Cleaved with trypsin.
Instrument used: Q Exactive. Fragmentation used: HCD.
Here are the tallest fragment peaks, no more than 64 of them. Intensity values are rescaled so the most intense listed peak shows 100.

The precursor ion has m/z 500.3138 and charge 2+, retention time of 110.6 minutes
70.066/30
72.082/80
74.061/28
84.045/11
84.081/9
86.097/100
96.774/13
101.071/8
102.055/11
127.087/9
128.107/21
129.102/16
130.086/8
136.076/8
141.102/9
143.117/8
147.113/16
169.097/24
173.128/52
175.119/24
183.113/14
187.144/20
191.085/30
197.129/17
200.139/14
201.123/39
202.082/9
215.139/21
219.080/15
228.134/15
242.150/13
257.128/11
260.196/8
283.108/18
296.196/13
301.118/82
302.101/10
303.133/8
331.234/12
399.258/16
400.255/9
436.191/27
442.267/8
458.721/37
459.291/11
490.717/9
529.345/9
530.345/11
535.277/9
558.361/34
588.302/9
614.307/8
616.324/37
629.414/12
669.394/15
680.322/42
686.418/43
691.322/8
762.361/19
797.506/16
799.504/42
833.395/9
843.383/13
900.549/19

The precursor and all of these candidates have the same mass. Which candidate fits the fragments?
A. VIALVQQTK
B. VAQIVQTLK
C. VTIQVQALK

VTIQVQALK, choice C.

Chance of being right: 0.99
What each peak is: 72.082 is immonium V, 74.061 is immonium T, 84.045 is immonium Q-NH3, 84.081 is immonium K-NH3, 86.097 is immonium L/I, 101.071 is immonium Q, 129.102 is y1-H2O, 130.086 is y1-NH3, 147.113 is y1, 173.128 is a2, 183.113 is b2-H2O, 201.123 is b2, 260.196 is y2, 296.196 is b3-H2O, 331.234 is y3, 400.255 is y7++, 442.267 is b4, 459.291 is y4, 558.361 is y5, 669.394 is b6, 686.418 is y6, 799.504 is y7, 900.549 is y8